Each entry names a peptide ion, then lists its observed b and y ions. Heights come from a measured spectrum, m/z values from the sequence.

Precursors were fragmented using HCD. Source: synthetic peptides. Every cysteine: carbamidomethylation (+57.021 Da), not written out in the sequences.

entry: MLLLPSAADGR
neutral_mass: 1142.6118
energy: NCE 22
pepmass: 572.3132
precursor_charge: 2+
mz_values: [232.140, 245.132, 337.167, 358.216, 393.709, 450.251, 471.300, 576.274, 673.326, 786.410, 899.495]
intensity_values: [20, 210, 80, 530, 40, 20, 220, 20, 1000, 130, 130]
ion: ["y2", "b2", "y7^2", "b3", "y8^2", "y9^2", "b4", "y6", "y7", "y8", "y9"]

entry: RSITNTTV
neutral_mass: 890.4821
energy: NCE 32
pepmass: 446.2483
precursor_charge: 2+
mz_values: [118.086, 219.134, 229.640, 244.140, 337.185, 357.224, 458.272, 572.315, 673.363, 774.410]
intensity_values: [370, 420, 20, 40, 50, 350, 480, 1000, 670, 280]
ion: ["y1", "y2", "b4^2", "b2", "b6^2", "b3", "b4", "b5", "b6", "b7"]

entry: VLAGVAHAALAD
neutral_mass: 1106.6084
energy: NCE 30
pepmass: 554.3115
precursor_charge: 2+
mz_values: [134.045, 205.082, 213.160, 284.197, 318.166, 341.218, 360.214, 395.732, 504.777, 597.299, 648.383, 668.336, 719.420, 767.405, 790.457, 824.426, 895.463, 903.541, 974.578, 1008.547]
intensity_values: [250, 400, 950, 110, 70, 30, 40, 120, 30, 90, 50, 120, 100, 40, 410, 270, 1000, 310, 50, 130]
ion: ["y1", "y2", "b2", "b3", "y3", "b4", "b8^2", "b9^2", "y11^2", "y6", "b7", "y7", "b8", "y8", "b9", "y9", "y10", "b10", "b11", "y11"]

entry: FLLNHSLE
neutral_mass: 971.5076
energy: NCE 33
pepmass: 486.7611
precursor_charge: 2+
mz_values: [148.060, 261.160, 313.176, 356.692, 485.235, 488.287, 599.278, 625.346, 712.362, 825.446]
intensity_values: [410, 420, 20, 50, 490, 30, 310, 60, 1000, 390]
ion: ["y1", "b2", "b5^2", "b6^2", "y4", "b4", "y5", "b5", "y6", "y7"]

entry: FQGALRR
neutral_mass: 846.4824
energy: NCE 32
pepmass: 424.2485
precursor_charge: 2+
mz_values: [175.119, 258.174, 276.134, 286.685, 331.220, 333.156, 350.714, 444.304, 515.341, 572.363, 673.378, 700.421]
intensity_values: [1000, 53, 453, 160, 40, 147, 760, 93, 53, 854, 373, 120]
ion: ["y1", "y4^2", "b2", "y5^2", "y2", "b3", "y6^2", "y3", "y4", "y5", "b6", "y6"]

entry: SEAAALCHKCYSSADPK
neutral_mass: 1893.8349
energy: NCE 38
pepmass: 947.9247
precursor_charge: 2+
mz_values: [147.113, 217.082, 244.166, 288.119, 359.156, 359.193, 430.193, 543.277, 604.294, 703.308, 767.357, 826.346, 840.367, 927.388, 968.462, 1055.483, 1128.492, 1192.542, 1291.556, 1651.684]
intensity_values: [190, 220, 1000, 260, 130, 10, 80, 30, 20, 20, 10, 20, 50, 30, 80, 30, 20, 30, 10, 30]
ion: ["y1", "b2", "y2", "b3", "b4", "y3", "b5", "b6", "y6", "b7", "y7", "b15^2", "b8", "y8", "b9", "y9", "b10", "y10", "b11", "b15"]